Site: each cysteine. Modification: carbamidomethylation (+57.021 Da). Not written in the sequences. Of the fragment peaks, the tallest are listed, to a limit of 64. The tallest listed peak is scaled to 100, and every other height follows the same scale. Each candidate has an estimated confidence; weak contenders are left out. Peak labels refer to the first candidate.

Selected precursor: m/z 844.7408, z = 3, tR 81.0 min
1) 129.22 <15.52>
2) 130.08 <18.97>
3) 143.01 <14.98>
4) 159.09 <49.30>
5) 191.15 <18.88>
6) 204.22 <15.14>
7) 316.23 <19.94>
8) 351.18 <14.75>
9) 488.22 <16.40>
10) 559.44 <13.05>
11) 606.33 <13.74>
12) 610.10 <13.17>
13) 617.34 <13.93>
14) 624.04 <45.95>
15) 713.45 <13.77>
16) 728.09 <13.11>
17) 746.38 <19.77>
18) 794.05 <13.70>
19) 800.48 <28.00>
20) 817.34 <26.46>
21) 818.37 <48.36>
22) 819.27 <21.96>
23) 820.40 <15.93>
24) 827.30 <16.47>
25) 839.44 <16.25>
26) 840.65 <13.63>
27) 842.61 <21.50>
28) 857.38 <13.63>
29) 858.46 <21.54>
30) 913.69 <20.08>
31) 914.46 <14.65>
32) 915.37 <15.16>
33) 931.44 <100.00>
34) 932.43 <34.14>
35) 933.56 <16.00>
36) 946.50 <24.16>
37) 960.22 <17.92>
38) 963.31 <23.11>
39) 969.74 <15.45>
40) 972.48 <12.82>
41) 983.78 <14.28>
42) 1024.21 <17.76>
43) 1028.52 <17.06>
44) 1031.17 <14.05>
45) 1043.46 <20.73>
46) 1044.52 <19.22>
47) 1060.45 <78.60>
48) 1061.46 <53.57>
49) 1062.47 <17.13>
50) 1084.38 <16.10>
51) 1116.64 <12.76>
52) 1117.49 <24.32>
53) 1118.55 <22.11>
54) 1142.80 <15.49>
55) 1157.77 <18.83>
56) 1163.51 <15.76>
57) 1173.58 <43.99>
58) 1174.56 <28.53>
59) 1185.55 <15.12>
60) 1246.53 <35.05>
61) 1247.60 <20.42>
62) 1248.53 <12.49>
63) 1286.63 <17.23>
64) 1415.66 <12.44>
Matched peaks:
130.08: y1-NH3
159.09: W immonium
191.15: a2
204.22: y2
351.18: y3
488.22: y4
559.44: b10 2+
610.10: y15 3+
617.34: y5
624.04: b11 2+
746.38: y6
794.05: b14 2+
817.34: y7
818.37: b8
819.27: b8 isotope
931.44: b9
932.43: b9 isotope
946.50: y8
1043.46: y9-NH3
1060.45: y9
1061.46: y9 isotope
1117.49: b10
1157.77: y20 2+
1173.58: y10
1174.56: y10 isotope
1246.53: b11
1247.60: b11 isotope
1286.63: y11
1415.66: y12
Match: SMGGKEDLIWELLNQ(+0.98)AQ(+0.98)EHFGK, 95%
Formula: C112H170N28O37S | Calculated monoisotopic mass: 2531.2002 Da | Precursor error: +0.1 ppm | Share of listed intensity explained: 60% | Bonds covered: 15 of 21 | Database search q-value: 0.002 | Protein's organism: Homo sapiens

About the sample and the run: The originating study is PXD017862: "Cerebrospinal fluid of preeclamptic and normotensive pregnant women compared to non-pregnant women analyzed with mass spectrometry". This one is from Homo sapiens. CSF (1 mL) taken before anesthetic administration, centrifuged within one hour, stored at -80 °C; label-free LC-MS/MS on an Orbitrap Fusion Lumos. Conditions of this sample: material: cerebrospinal fluid. The protein sample was treated with trypsin for digestion. Instrument: Orbitrap Fusion Lumos (fragmentation by HCD). The fragment scans are low resolution (about ±0.5 m/z).